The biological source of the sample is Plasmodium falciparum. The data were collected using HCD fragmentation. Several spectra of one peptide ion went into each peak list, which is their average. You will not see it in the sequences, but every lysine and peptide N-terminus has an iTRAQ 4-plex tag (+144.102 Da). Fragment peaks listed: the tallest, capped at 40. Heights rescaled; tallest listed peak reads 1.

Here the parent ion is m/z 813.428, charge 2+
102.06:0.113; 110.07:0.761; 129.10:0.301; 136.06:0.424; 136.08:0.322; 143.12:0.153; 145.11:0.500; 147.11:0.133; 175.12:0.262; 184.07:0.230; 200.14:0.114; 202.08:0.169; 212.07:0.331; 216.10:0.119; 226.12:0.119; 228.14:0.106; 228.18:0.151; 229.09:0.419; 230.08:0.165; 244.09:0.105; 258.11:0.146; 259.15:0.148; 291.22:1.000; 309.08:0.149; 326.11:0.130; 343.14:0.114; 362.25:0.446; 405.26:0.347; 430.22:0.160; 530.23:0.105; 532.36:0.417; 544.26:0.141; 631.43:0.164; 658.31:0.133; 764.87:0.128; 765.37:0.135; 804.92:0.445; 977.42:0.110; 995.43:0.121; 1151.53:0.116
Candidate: GNNNNSSYVGIAK (0.98)
Chemical formula: C63[13C]6H112N20[15N]2O23; Intensity explained: 43%; Bond coverage: 8 of 12; Protein match: Plasmepsin IX (PMIX, Q8ILG2); Protein's organism: Plasmodium falciparum; Stretches of unproven order: G1-N3, S6-Y8
Labelled peaks: {"291.22": "y1", "362.25": "y2", "532.36": "y4", "631.43": "y5", "430.22": "b3", "544.26": "b4", "658.31": "b5", "995.43": "b8", "1151.53": "b10", "977.42": "b8-H2O", "804.92": "precursor-NH3 2+", "343.14": "int NNN", "136.08": "Imm-Y", "145.11": "whole tag"}